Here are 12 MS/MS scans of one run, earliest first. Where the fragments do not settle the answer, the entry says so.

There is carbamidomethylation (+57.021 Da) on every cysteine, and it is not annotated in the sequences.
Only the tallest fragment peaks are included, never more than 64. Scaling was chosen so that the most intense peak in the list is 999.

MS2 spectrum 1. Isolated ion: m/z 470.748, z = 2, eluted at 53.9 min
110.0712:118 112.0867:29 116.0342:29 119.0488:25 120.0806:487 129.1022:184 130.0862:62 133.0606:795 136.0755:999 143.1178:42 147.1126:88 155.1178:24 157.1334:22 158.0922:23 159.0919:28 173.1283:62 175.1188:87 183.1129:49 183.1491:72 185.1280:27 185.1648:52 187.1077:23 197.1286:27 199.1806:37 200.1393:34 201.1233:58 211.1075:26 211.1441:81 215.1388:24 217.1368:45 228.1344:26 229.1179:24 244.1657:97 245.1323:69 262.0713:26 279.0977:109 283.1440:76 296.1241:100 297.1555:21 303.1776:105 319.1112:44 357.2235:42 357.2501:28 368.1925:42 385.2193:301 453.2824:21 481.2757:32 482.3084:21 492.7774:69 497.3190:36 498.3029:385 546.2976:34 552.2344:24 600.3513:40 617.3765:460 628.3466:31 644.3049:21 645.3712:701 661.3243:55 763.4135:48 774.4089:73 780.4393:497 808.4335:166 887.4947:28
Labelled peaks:
133.0606,y1 +N
296.1241,y2 +Y
385.2193,b3 +RVE
498.3029,b4 +I
645.3712,b5 +F
808.4335,b6 +Y
116.0342,y1-NH3
279.0977,y2-NH3
368.1925,b3-NH3
481.2757,b4-NH3
628.3466,b5-NH3
357.2235,a3
617.3765,a5
780.4393,a6
201.1233,int VE-CO
211.1075,int VE-H2O
229.1179,int VE
112.0867,immonium R-NH3
120.0806,immonium F
136.0755,immonium Y
Leading candidate: RVEIFYN
Match confidence: high, 85%
Lower-ranked matches: n/a
Modified residues: none
Molecular formula: C44H65N11O12
Calculated monoisotopic mass: 939.4814 Da
Explained intensity: 71%
Bond coverage: 4 of 6
Measured neutral mass: 939.481 Da

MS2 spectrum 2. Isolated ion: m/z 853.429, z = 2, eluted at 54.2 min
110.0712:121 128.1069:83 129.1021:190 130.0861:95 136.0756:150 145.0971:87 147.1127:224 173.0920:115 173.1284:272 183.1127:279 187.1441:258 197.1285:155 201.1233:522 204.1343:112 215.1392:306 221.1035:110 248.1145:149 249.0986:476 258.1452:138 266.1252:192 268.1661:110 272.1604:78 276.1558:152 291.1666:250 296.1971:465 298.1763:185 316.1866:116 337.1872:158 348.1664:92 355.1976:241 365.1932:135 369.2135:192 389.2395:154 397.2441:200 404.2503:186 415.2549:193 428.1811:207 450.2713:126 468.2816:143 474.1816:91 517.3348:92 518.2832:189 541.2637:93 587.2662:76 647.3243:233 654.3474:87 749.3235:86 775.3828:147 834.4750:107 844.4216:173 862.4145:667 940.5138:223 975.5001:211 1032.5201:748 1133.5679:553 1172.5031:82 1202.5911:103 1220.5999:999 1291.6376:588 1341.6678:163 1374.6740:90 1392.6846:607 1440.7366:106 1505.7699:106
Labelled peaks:
147.1127,y1 +K
204.1343,y2 +G
291.1666,y3 +S
404.2503,y4 +L
517.3348,y5 +I
940.5138,y8 +PYY
1341.6678,y12
1440.7366,y13 +V
266.1252,b2 +QH
365.1932,b3 +V
129.1021,y1-H2O
130.0861,y1-NH3
248.1145,b2-H2O
249.0986,b2-NH3
348.1664,b3-NH3
749.3235,b7-NH3
1172.5031,b10-NH3
844.4216,precursor-H2O(2+)
258.1452,int LSG
110.0712,immonium H
136.0756,immonium Y
Leading candidate: QHVGNTEPYYILSGK
Match confidence: very high, 99%
Lower-ranked matches: n/a
Modified residues: none
Molecular formula: C77H116N20O24
Calculated monoisotopic mass: 1704.8471 Da
Explained intensity: 24%
Bond coverage: 8 of 14
Measured neutral mass: 1704.843 Da

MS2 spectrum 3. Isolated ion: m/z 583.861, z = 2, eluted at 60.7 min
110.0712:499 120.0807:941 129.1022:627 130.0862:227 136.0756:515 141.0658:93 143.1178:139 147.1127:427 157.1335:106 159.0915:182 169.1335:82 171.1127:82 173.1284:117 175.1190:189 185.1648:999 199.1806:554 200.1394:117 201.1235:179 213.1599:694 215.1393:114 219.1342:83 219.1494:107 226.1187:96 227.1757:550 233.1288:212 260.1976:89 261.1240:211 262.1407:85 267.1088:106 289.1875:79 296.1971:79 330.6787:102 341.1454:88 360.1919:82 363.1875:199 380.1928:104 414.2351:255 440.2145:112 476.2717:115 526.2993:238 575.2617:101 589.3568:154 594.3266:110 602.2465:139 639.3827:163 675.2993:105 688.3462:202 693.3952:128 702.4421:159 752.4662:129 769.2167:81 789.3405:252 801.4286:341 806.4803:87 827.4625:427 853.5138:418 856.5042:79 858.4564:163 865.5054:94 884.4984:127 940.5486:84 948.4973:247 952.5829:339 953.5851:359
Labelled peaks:
147.1127,y1 +K
289.1875,y3 +AA
827.4625,y8
414.2351,y8(2+)
940.5486,y9 +L
227.1757,b2 +IL
129.1022,y1-H2O
130.0862,y1-NH3
200.1394,y2-H2O
201.1235,y2-NH3
199.1806,a2
Leading candidate: ILLPQDVVAAK
Match confidence: moderate, 70%
Lower-ranked matches: n/a
Measured neutral mass: 1165.707 Da

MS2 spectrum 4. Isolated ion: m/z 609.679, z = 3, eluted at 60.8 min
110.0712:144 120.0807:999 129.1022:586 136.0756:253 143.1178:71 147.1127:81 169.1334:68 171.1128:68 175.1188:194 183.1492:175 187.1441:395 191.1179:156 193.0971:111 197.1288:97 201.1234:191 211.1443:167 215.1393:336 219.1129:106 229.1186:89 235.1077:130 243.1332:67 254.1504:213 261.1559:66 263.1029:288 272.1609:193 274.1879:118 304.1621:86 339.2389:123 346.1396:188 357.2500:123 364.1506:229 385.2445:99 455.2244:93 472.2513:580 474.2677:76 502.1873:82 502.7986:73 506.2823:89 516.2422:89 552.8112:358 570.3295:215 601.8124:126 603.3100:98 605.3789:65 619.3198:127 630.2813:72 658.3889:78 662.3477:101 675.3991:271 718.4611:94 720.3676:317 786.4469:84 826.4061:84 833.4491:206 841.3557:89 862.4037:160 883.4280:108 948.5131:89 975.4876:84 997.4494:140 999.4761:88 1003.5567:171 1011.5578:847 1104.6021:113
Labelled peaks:
175.1188,y1 +R
274.1879,y2 +V
474.2677,y4 +AE
658.3889,y6 +AI
786.4469,y7 +Q
1011.5578,y9 +PQ
506.2823,y9(2+)
570.3295,y10(2+) +K
675.3991,y12(2+) +PL
263.1029,b2 +FD
364.1506,b3 +T
346.1396,b3-H2O
235.1077,a2
339.2389,int PLK
120.0807,immonium F
Leading candidate: FDTLPLKPQQAIAEVR selected as M+1
Match confidence: very high, 99%
Lower-ranked matches: n/a
Modified residues: none
Molecular formula: C83H136N22O24
Calculated monoisotopic mass: 1825.0098 Da
Explained intensity: 34%
Bond coverage: 10 of 15
Measured neutral mass: 1826.015 Da (M+1 peak)

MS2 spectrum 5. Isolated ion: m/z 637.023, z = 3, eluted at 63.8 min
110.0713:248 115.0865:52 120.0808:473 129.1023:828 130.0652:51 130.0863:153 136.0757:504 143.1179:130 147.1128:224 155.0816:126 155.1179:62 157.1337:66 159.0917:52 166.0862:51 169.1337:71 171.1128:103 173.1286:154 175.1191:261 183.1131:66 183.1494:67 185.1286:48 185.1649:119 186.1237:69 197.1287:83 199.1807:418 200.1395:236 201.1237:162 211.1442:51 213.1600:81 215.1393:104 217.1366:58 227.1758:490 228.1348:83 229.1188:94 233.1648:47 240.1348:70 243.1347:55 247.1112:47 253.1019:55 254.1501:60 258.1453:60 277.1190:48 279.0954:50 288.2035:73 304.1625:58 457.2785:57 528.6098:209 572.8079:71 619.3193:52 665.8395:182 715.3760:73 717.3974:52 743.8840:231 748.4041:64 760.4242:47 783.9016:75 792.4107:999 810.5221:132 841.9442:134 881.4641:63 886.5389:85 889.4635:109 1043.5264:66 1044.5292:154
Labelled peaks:
175.1191,y1 +R
304.1625,y2 +E
572.8079,y10(2+)
665.8395,y12(2+) +GE
715.3760,y13(2+) +V
743.8840,y14(2+) +G
792.4107,y15(2+) +P
528.6098,y15(3+)
841.9442,y16(2+) +V
227.1758,b2 +LL
783.9016,y15-NH3(2+)
199.1807,a2
228.1348,int IGG
254.1501,int VPG
Leading candidate: LLVPGVGEIIGGSQREER
Match confidence: high, 90%
Lower-ranked matches: n/a
Modified residues: none
Molecular formula: C82H141N25O27
Calculated monoisotopic mass: 1908.0429 Da
Explained intensity: 36%
Bond coverage: 8 of 17
Measured neutral mass: 1908.047 Da

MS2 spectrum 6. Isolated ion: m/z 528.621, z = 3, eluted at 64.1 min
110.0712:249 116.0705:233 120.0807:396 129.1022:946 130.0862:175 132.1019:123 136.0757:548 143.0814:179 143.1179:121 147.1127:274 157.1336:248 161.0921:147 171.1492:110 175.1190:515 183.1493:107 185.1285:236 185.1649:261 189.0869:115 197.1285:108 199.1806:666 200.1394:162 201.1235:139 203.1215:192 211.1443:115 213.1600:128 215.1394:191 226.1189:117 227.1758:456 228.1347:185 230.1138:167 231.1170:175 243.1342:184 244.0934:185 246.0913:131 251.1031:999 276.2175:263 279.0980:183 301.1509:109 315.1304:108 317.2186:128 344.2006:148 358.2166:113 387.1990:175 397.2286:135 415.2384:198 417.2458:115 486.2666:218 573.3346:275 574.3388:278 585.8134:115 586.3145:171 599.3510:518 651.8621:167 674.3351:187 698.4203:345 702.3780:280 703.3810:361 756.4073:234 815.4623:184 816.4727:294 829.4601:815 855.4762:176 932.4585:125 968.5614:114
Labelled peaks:
147.1127,y1 +K
756.4073,y6
855.4762,y7 +V
968.5614,y8 +L
189.0869,b2 +ST
129.1022,y1-H2O
130.0862,y1-NH3
161.0921,a2
110.0712,immonium H
Leading candidate: STLNEALVMDHLLK
Match confidence: high, 85%
Lower-ranked matches: n/a
Modified residues: none
Molecular formula: C69H118N18O22S
Calculated monoisotopic mass: 1582.8389 Da
Explained intensity: 15%
Bond coverage: 5 of 13
Measured neutral mass: 1582.841 Da

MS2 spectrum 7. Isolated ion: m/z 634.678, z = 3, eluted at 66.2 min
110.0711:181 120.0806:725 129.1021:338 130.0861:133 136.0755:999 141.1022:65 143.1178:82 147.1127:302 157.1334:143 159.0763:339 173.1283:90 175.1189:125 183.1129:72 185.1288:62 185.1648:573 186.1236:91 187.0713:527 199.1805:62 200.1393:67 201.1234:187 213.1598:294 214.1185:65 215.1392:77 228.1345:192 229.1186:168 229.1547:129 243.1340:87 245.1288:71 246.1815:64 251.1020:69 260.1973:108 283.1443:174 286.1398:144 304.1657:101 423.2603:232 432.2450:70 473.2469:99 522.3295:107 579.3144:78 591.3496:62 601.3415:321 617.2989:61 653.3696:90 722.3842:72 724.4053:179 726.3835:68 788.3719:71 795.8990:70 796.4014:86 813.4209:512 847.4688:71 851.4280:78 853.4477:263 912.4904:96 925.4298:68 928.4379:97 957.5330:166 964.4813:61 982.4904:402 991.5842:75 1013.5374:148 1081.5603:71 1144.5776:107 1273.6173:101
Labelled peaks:
175.1189,y1 +R
473.2469,y4 +PNS
601.3415,y5 +K
813.4209,y7 +PD
912.4904,y8 +V
1013.5374,y9 +T
1144.5776,y10 +M
1273.6173,y11 +E
795.8990,y14(2+) +GFI
213.1598,b2 +LV
796.4014,y7-NH3
185.1648,a2
304.1657,int VGF
120.0806,immonium F
Leading candidate: LVVGFIEMTVPDKPNSR
Match confidence: very high, 99%
Lower-ranked matches: n/a
Modified residues: none
Molecular formula: C85H140N22O25S
Calculated monoisotopic mass: 1901.0081 Da
Explained intensity: 31%
Bond coverage: 10 of 16
Measured neutral mass: 1901.012 Da

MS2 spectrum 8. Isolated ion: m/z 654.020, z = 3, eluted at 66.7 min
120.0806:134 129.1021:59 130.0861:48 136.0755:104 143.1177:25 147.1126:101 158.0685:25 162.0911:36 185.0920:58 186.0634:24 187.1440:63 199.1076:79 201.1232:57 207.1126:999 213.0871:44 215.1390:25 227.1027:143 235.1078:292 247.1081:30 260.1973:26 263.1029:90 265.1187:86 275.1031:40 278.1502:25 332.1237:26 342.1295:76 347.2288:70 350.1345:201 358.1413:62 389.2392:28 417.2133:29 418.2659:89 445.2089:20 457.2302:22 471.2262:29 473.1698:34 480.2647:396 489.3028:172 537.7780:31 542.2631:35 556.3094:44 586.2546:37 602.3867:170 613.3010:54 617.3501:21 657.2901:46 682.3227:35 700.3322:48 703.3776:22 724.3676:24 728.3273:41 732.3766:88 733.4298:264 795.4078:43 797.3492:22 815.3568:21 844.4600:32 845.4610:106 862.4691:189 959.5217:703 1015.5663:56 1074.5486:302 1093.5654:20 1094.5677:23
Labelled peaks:
795.4078,y7
1094.5677,y10 +EVA
201.1232,a2
Leading candidate: DLPNTVILEVAHTEPGVR
Match confidence: low, 50%
Lower-ranked matches: n/a
Measured neutral mass: 1959.038 Da

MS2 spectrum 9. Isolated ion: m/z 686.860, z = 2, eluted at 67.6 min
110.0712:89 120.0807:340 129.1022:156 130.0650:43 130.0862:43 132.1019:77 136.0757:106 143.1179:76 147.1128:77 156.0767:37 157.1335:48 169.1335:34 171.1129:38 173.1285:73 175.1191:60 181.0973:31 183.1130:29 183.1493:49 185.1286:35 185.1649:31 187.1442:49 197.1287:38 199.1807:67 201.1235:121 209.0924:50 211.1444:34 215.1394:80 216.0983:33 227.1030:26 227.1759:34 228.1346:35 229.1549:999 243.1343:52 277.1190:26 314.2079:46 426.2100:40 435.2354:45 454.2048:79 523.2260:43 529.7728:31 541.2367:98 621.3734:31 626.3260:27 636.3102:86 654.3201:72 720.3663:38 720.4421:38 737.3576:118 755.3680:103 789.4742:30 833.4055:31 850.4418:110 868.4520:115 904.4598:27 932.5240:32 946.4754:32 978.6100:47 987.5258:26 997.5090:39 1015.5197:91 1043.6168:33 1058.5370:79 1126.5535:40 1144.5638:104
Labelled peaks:
132.1019,y1 +L
229.1549,y2 +P
454.2048,b5
541.2367,b6 +S
654.3201,b7 +I
755.3680,b8 +T
868.4520,b9 +L
1015.5197,b10 +F
1144.5638,b11 +E
211.1444,y2-H2O
523.2260,b6-H2O
636.3102,b7-H2O
737.3576,b8-H2O
850.4418,b9-H2O
997.5090,b10-H2O
1126.5535,b11-H2O
426.2100,a5
626.3260,a7
987.5258,a10
173.1285,int SI-CO
183.1130,int SI-H2O
187.1442,int IT-CO
197.1287,int IT-H2O
201.1235,int SI
209.0924,int EP-H2O
215.1394,int IT
227.1030,int EP
277.1190,int FE
110.0712,immonium H
120.0807,immonium F
Leading candidate: SATGHSITLFEPL
Match confidence: very high, 99%
Lower-ranked matches: n/a
Modified residues: none
Molecular formula: C62H97N15O20
Calculated monoisotopic mass: 1371.7034 Da
Explained intensity: 66%
Bond coverage: 8 of 12
Measured neutral mass: 1371.705 Da

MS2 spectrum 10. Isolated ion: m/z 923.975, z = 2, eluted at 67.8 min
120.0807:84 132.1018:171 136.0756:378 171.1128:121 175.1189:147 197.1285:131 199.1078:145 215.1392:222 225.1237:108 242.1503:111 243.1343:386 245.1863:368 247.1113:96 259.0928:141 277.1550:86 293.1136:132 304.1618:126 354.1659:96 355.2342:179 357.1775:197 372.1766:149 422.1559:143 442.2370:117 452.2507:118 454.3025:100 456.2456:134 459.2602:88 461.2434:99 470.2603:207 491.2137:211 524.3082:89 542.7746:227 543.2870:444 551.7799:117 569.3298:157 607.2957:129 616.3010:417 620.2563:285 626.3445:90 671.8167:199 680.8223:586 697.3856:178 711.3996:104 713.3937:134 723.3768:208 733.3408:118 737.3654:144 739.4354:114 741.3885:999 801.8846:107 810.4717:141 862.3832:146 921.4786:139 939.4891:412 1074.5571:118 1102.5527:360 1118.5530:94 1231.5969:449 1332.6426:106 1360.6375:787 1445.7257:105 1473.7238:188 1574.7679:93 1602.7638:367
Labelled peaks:
132.1018,y1 +L
245.1863,y2 +L
442.2370,b4
543.2870,b5 +T
741.3885,b7 +PT
939.4891,b9 +PT
1102.5527,b10 +Y
551.7799,b10(2+)
1231.5969,b11 +E
616.3010,b11(2+)
1360.6375,b12 +E
680.8223,b12(2+)
1473.7238,b13 +L
737.3654,b13(2+)
1602.7638,b14 +E
801.8846,b14(2+)
723.3768,b7-H2O
921.4786,b9-H2O
461.2434,b9-H2O(2+)
542.7746,b10-H2O(2+)
607.2957,b11-H2O(2+)
671.8167,b12-H2O(2+)
713.3937,a7
1074.5571,a10
1332.6426,a12
1445.7257,a13
1574.7679,a14
171.1128,int TP-CO
199.1078,int TP
215.1392,int EL-CO
225.1237,int EL-H2O
243.1343,int EL
259.0928,int EE
293.1136,int YE
354.1659,int EEL-H2O
372.1766,int EEL
422.1559,int YEE
491.2137,int PTYE
620.2563,int PTYEE
733.3408,int PTYEEL
136.0756,immonium Y
Leading candidate: VRGETPTPTYEELELL
Match confidence: very high, 99%
Lower-ranked matches: n/a
Modified residues: none
Molecular formula: C82H131N19O29
Calculated monoisotopic mass: 1845.9360 Da
Explained intensity: 78%
Bond coverage: 10 of 15
Measured neutral mass: 1845.935 Da

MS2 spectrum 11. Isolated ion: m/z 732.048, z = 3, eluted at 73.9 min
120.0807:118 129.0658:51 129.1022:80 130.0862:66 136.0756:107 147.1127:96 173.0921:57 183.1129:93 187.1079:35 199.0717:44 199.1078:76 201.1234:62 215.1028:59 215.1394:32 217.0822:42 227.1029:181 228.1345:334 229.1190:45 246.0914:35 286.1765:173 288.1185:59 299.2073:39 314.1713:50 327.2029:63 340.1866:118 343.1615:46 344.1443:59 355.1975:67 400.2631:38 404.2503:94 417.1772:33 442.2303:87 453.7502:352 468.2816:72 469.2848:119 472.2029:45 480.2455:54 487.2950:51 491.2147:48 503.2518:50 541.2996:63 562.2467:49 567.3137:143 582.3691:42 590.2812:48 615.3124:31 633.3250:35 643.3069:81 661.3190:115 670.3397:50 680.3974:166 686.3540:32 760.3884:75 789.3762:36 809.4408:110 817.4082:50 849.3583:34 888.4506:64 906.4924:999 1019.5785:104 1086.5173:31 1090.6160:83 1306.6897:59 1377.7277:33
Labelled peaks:
147.1127,y1 +K
404.2503,y4 +SAV
567.3137,y5 +Y
680.3974,y6 +I
809.4408,y7 +E
906.4924,y8 +P
453.7502,y8(2+)
1019.5785,y9 +L
1090.6160,y10 +A
1306.6897,y12 +SE
1377.7277,y13 +A
129.0658,b2 +GA
228.1345,b3 +V
327.2029,b4 +V
442.2303,b5 +D
541.2996,b6 +V
670.3397,b7 +E
817.4082,b8 +F
888.4506,b9 +A
129.1022,y1-H2O
130.0862,y1-NH3
299.2073,y3-H2O
1086.5173,b11-H2O
187.1079,int VD-CO
199.0717,int SE-H2O
199.1078,int PE-CO
201.1234,int VE-CO
215.1028,int VD
217.0822,int SE
227.1029,int PE
229.1190,int VE
288.1185,int ASE
314.1713,int VVD
340.1866,int LPE
344.1443,int DVE
491.2147,int DVEF
503.2518,int PEIY
590.2812,int PEIYS
661.3190,int PEIYSA
120.0807,immonium F
136.0756,immonium Y
Leading candidate: GAVVDVEFASEALPEIYSAVK
Match confidence: very high, 99%
Lower-ranked matches: n/a
Modified residues: none
Molecular formula: C100H156N22O33
Calculated monoisotopic mass: 2193.1205 Da
Explained intensity: 77%
Bond coverage: 16 of 20
Measured neutral mass: 2193.122 Da

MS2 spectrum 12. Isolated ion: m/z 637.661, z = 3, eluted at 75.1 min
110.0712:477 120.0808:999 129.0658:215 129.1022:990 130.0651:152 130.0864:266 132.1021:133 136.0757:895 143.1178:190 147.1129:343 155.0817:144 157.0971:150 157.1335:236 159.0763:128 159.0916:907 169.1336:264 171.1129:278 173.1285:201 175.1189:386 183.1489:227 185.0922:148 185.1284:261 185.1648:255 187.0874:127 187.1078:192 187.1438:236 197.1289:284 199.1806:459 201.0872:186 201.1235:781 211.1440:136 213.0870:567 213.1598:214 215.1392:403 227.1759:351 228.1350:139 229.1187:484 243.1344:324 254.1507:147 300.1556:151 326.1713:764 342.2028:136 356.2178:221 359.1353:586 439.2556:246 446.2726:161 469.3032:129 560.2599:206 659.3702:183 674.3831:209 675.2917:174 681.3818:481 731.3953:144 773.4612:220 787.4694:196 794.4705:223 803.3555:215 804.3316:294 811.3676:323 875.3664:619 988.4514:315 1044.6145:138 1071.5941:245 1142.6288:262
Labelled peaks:
175.1189,y1 +R
560.2599,y4 +TM[+15.9949]H
675.2917,y5 +D
804.3316,y6 +E
875.3664,y7 +A
988.4514,y8 +L
129.0658,b2 +GA
811.3676,y7-CH4SO
110.0712,immonium H
Leading candidate: GAPDLIIEILAEDTM[+15.9949]HR selected as M+1
Match confidence: high, 90%
Lower-ranked matches: n/a
Modified residues: oxidation on M15
Molecular formula: C82H136N22O28S
Calculated monoisotopic mass: 1908.9615 Da
Explained intensity: 15%
Bond coverage: 7 of 16
Measured neutral mass: 1909.961 Da (M+1 peak)

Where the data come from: Protein digestion was performed with trypsin. The instrument was Orbitrap Exploris 480, and the fragmentation method was HCD.